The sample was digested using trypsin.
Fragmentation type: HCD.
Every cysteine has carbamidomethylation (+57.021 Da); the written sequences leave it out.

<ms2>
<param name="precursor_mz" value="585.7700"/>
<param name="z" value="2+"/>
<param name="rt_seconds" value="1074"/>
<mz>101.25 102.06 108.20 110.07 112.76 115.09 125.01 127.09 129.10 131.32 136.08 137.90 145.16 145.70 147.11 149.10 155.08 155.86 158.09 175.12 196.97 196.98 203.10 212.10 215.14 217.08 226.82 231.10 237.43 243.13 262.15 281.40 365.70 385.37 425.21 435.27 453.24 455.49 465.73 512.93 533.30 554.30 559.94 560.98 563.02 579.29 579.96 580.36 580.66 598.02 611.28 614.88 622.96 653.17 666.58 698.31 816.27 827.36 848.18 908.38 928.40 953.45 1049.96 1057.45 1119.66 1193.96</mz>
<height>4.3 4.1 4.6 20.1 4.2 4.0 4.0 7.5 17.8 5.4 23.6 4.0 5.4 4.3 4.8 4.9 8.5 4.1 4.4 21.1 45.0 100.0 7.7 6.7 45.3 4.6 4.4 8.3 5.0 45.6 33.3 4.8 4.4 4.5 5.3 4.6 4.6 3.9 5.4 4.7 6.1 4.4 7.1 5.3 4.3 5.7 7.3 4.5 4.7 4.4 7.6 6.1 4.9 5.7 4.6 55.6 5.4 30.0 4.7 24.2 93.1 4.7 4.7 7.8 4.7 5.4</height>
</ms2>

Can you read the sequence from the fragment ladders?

With m/z 585.7700 and charge 2+, the precursor has a neutral mass of 1169.525 Da.

y ladder, starting at 19.018 for water plus a proton, read from the C-terminus:
y1 175.12: +156.10 = R
y2 262.15: +87.03 = S
y3 425.21: +163.06 = Y
y? 611.28: +186.07 = a gap that could be W, or A + D, or E + G
y? 698.31: +87.03 = S
y? 827.36: +129.05 = E
y? 928.40: +101.04 = T
y? 1057.45: +129.05 = possibly E
Intact peptide (MH+) less the final y ion: 113.08 = L/I

From these steps alone: L<gap 129.05>TES<gap 186.07>YSR. Leu and Ile weigh the same, so both are written L.

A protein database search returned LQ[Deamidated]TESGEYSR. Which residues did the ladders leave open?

The gap of 129.05 is Q[Deamidated], calculated 129.043.
The gap of 186.07 is GE, calculated 186.064.
Calculated mass 1169.520 Da; observed 1169.525 Da.

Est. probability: 0.99
Fragment ions: 175.12: y(1); 262.15: y(2); 425.21: y(3); 611.28: y(5); 698.31: y(6); 827.36: y(7); 928.40: y(8); 1057.45: y(9); 243.13: b(2); 158.09: y(1)-17; 215.14: a(2); 203.10: int. Q[Deamidated]T-28; 217.08: int. ES; 231.10: int. Q[Deamidated]T; 102.06: immonium E; 136.08: immonium Y